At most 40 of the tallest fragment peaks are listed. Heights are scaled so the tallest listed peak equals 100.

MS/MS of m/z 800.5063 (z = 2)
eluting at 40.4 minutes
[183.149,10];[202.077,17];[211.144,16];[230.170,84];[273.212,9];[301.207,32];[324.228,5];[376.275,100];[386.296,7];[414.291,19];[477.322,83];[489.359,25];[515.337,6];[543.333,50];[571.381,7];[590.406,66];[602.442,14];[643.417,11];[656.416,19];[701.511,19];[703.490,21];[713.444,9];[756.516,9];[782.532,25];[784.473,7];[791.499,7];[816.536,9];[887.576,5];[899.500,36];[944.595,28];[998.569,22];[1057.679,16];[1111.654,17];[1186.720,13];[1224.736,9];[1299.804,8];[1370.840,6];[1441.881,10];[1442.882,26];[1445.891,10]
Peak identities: 230.170 tag ion; 273.212 a1; 301.207 b1; 376.275 y1; 386.296 a2; 414.291 b2; 489.359 y2; 515.337 a3; 543.333 b3; 602.442 y3; 656.416 b4; 701.511 y4; 713.444 b5; 784.473 b6; 791.499 prec-H2O++; 816.536 y5; 887.576 y6; 899.500 b7; 944.595 y7; 998.569 b8; 1057.679 y8; 1111.654 b9; 1186.720 y9; 1224.736 b10; 1299.804 y10
Best hit: [TMT6plex]-AIEIGADVILK[TMT6plex] (almost certain)
Mods: a TMT 6/10/11-plex tag on the N-terminus and a TMT 6/10/11-plex tag on K11
Monoisotopic mass: 1599.0013 Da
Mass error: -2.0 ppm
Matched intensity: 64%
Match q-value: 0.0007
Order not shown by the fragments: none

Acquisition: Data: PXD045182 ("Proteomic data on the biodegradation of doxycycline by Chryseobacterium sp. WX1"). Taxonomy: Chryseobacterium sp. P567. Conditions of this sample: strain: WX1; material: cells; time: 24 h; medium: doxycycline degradation medium. Proteins were digested with trypsin. MS/MS on Orbitrap Exploris 480, fragmentation by HCD.